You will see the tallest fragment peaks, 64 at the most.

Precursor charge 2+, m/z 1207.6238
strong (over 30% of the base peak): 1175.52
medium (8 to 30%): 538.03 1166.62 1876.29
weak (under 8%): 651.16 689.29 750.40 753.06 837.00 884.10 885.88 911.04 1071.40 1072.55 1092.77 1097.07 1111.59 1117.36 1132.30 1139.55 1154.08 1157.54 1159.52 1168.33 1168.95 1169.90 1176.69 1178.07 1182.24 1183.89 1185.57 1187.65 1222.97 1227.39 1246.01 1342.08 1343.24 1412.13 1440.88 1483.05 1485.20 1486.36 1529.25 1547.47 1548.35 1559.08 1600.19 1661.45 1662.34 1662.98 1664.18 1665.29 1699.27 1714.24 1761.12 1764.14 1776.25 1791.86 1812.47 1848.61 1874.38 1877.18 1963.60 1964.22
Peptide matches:
1. (tmtpro)-SM(ox)VDNSYEGFVDVISK(tmtpro) | 70%
2. something else | 30%
Observed mass: 2413.233 Da
Peaks accounted for:
y2: 538.03
y3: 651.16
y4: 750.40
y7: 1111.59
b7: 1117.36

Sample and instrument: Origin (species): Bacillus phage SPO1. Sample details: material: phage-infected cell lysate; extract: soluble protein after heat treatment (PISA); multiplexed conditions: buffer control, 3′3′-cGAMP 200 µM, 3′3′-cGG 200 µM; heat gradient 48–58 °C. Proteins were cut into peptides with trypsin. Fragment spectra were generated by CID and measured on Orbitrap Eclipse. Expect fragment mass errors of up to 0.5 m/z.